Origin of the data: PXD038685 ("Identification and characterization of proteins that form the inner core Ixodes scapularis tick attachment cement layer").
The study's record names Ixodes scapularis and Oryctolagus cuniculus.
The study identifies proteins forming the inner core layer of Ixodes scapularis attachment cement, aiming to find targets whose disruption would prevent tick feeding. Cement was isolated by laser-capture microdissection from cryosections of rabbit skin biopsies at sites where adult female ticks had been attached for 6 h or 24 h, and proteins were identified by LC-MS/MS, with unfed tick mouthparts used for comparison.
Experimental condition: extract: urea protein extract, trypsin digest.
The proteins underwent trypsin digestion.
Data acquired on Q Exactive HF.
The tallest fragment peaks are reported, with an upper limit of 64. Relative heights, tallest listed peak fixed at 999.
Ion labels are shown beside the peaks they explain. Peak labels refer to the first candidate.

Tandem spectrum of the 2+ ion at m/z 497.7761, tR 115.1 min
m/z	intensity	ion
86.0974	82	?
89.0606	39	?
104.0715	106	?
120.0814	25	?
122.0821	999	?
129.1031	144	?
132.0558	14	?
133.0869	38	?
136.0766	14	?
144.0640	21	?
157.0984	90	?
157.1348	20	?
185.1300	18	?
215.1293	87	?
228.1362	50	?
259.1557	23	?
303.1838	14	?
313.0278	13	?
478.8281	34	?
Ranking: no reliable match
Precursor neutral mass: 993.538 Da